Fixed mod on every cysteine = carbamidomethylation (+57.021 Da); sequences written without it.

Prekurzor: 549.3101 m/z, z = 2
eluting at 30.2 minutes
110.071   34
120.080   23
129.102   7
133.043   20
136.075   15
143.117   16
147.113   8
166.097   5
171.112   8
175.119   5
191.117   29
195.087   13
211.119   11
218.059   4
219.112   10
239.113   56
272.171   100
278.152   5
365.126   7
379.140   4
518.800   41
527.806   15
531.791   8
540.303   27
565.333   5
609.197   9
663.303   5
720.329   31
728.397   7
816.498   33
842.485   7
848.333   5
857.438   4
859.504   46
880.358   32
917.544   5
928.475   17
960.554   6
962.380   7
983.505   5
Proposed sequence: HTPLSK[Carbamyl]LMK - 90%
Mods: carbamylation on K6
Cleavages seen: 4 of 8
Precursor neutral mass: 1096.606 Da
Order taken from the database: P3-L7
Matched peaks:
mz,ion
110.07,Imm-H
129.10,y1-H2O
147.11,y1
211.12,a2
239.11,b2
278.15,y2
540.30,precursor-H2O²⁺
842.49,y7-NH3
859.50,y7
960.55,y8

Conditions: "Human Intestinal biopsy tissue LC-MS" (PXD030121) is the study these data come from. The biological source of the sample is Homo sapiens. Sample conditions: material: colon biopsy tissue; clinical group: severe ulcerative colitis; treatment: none (no infliximab history). Protease for the digest: trypsin. How were the spectra acquired? On Orbitrap Exploris 480, using HCD.